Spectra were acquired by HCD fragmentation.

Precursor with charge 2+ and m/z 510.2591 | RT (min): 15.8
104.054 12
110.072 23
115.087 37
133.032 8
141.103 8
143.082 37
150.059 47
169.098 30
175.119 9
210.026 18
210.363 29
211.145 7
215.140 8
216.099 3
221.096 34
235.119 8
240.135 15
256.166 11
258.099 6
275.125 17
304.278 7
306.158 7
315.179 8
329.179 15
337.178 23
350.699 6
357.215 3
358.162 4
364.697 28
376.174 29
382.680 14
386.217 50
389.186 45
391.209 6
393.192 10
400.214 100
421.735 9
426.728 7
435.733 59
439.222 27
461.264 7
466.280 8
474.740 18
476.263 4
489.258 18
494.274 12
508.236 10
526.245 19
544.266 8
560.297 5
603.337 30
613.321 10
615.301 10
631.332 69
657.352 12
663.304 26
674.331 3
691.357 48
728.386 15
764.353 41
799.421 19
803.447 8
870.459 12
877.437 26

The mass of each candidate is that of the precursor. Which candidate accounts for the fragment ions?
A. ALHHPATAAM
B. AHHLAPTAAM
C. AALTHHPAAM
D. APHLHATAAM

C
Tally of matched b and y ions: 9 for A, 9 for B, 21 for C and 11 for D.

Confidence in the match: 0.99
Ion assignments: 150.059 -> y1 | 221.096 -> y2 | 389.186 -> y4 | 526.245 -> y5 | 663.304 -> y6 | 764.353 -> y7 | 382.680 -> y7²⁺ | 877.437 -> y8 | 439.222 -> y8²⁺ | 474.740 -> y9²⁺ | 143.082 -> b2 | 256.166 -> b3 | 357.215 -> b4 | 494.274 -> b5 | 631.332 -> b6 | 728.386 -> b7 | 364.697 -> b7²⁺ | 799.421 -> b8 | 400.214 -> b8²⁺ | 870.459 -> b9 | 435.733 -> b9²⁺ | 476.263 -> b5-H2O | 613.321 -> b6-H2O | 391.209 -> b8-H2O²⁺ | 426.728 -> b9-H2O²⁺ | 115.087 -> a2 | 466.280 -> a5 | 603.337 -> a6 | 141.103 -> int PA-CO | 169.098 -> int PA | 215.140 -> int LT | 235.119 -> int HP | 240.135 -> int PAA | 275.125 -> int HH | 306.158 -> int HPA | 358.162 -> int THH-H2O | 376.174 -> int THH | 489.258 -> int LTHH | 104.054 -> imm M | 110.072 -> imm H